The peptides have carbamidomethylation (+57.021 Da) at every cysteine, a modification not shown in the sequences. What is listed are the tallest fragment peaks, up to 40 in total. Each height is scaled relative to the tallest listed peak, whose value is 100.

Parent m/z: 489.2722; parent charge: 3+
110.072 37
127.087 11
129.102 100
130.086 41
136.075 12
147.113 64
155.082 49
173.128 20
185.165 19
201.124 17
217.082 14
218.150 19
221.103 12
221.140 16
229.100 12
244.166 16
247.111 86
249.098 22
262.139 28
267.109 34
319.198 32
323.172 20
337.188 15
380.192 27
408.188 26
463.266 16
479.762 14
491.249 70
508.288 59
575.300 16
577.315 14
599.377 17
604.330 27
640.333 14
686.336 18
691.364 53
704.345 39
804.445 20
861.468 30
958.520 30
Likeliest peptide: KIEHPGLSIGDTAK
Confidence: near certain, 99%
Lower-ranked matches: n/a
PTMs: none
Chemical formula: C64H108N18O21
Monoisotopic mass: 1464.7936 Da
Mass error: +0.8 ppm
Bonds covered: 9 of 13
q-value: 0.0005
Precursor neutral mass: 1464.795 Da
Order taken from the database: K1-H4, G10-D11
Explained peaks:
110.072 37 Imm-H
127.087 11 internal PG-CO
129.102 100 y1-H2O+
130.086 41 y1-NH3+
136.075 12 ?
147.113 64 y1+
155.082 49 internal PG
173.128 20 ?
185.165 19 ?
201.124 17 y2-NH3+
217.082 14 internal DT
218.150 19 y2+
221.103 12 ?
221.140 16 ?
229.100 12 ?
244.166 16 ?
247.111 86 ?
249.098 22 internal EH-H2O
262.139 28 ?
267.109 34 internal EH
319.198 32 y3+
323.172 20 b6-NH3++
337.188 15 ?
380.192 27 internal IEH
408.188 26 ?
463.266 16 ?
479.762 14 y10++
491.249 70 y5+
508.288 59 b4+
575.300 16 ?
577.315 14 ?
599.377 17 ?
604.330 27 y6+
640.333 14 ?
686.336 18 ?
691.364 53 y7+
704.345 39 ?
804.445 20 y8+
861.468 30 y9+
958.520 30 y10+

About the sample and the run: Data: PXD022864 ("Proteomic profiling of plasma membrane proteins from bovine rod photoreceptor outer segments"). The study covers Bos taurus and Mus musculus. Sample conditions: material: retina serial section; section number: 6. Enzyme: trypsin. How were the spectra acquired? On Q Exactive HF, using HCD.